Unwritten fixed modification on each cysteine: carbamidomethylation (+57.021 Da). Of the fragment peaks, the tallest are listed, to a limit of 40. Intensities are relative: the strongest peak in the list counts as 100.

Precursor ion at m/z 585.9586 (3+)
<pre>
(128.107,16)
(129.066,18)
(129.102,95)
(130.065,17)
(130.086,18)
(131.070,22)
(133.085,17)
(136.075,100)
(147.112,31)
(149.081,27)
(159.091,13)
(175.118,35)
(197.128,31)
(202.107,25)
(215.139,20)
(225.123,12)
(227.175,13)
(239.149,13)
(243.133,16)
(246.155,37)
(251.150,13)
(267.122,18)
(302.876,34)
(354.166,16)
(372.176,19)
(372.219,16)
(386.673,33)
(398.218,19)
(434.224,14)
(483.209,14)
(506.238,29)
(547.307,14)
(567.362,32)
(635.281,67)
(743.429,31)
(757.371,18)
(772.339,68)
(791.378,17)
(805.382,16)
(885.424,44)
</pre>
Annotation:
m/z 772.34: y6+
m/z 635.28: y5+
m/z 885.42: y7+
m/z 246.16: y2+
m/z 175.12: y1+
m/z 386.67: y6++
m/z 506.24: y4+
m/z 372.18: int ELE
m/z 757.37: b6+
m/z 354.17: int ELE-H2O
m/z 805.38: y13-NH3++
m/z 239.15: b2-H2O+
ID: KQELEEILHEMEAR at M+1 (75%) or KQ(deam)ELEEILHEMEAR (10%)
Either deamidation, or the instrument picked a heavier isotope.
Protein: Myosin-11 (Myh11, O08638) | Protein positions: 917-930 | Species: Mus musculus

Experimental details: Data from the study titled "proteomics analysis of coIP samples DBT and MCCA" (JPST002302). This one is from Mus musculus. Experimental condition: treatment: anti-MCCA antibody pull-down. Proteolysis: trypsin. The spectra come from Q Exactive, and fragmentation was by HCD.